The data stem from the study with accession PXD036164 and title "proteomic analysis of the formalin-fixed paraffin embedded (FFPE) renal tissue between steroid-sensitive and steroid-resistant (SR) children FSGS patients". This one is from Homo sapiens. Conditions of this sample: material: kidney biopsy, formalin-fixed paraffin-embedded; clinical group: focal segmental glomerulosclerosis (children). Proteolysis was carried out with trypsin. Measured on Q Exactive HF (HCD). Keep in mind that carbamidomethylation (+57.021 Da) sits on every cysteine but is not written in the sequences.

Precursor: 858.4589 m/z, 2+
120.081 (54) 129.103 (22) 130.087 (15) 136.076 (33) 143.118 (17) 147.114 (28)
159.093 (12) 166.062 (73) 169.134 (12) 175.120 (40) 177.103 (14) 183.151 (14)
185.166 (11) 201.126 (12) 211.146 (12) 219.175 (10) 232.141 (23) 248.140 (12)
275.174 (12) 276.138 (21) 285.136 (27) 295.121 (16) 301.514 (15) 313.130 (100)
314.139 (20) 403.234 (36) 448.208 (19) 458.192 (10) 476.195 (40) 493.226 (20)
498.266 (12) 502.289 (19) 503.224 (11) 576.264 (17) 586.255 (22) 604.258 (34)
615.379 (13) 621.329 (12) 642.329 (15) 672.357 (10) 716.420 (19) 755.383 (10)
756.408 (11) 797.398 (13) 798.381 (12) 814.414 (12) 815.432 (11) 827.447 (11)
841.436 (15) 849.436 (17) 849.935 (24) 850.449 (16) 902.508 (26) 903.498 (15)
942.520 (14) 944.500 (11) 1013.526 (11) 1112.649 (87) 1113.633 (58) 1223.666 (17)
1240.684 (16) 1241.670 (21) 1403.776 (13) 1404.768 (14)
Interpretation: [Formyl]-HFYQPIWTLVGAGAK (fairly high, 90%)
Formula: C83H118N20O20
Precursor error: +11.7 ppm
Share of listed intensity explained: 58%
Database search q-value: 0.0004
Neutral mass: 1714.903 Da
Ions assigned: immonium F = 120.081, y(1)-H2O = 129.103, y(1)-NH3 = 130.087, immonium Y = 136.076, y(1) = 147.114, immonium W = 159.093, b(1) = 166.062, int. PI-CO = 183.151, y(2)-NH3 = 201.126, int. PI = 211.146, y(3) = 275.174, a(2) = 285.136, b(2)-H2O = 295.121, b(2) = 313.130, y(5) = 403.234, b(3) = 476.195, y(6) = 502.289, b(4) = 604.258, y(7) = 615.379, y(8) = 716.420, precursor-H2O^2 = 849.436, precursor-NH3^2 = 849.935, y(9) = 902.508, y(11) = 1112.649, y(12)-NH3 = 1223.666, y(12) = 1240.684, y(13) = 1403.776, y(13) isotope = 1404.768